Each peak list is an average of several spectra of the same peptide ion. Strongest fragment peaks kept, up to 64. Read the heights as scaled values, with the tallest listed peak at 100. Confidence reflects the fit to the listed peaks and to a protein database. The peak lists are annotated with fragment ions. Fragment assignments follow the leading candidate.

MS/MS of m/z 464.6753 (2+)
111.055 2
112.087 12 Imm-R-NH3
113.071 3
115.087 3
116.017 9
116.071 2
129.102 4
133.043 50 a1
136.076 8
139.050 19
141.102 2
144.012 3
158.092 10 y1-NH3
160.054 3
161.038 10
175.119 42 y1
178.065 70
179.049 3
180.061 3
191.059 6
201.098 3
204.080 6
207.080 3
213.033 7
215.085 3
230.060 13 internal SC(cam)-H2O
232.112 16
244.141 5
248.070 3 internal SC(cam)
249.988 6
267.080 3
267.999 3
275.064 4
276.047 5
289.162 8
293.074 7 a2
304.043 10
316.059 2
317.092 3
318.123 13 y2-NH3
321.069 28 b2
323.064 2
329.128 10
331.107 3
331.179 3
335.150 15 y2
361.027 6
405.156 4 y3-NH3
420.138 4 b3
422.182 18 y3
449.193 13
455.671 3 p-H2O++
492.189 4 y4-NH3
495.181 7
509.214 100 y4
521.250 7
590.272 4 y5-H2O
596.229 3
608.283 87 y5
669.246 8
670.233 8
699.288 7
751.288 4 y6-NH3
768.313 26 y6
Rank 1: C(cam)C(cam)VSSC(cam)R, 0.99
PTMs: carbamidomethylation on C1, carbamidomethylation on C2 and carbamidomethylation on C6
Chemical formula: C32H57N13O13S3
Protein match: Keratin-associated protein 4-3 (KRTAP4-3, Q9BYR4)
Location: 164-170

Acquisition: The sample analysed here came from Homo sapiens. The spectra were recorded with HCD fragmentation.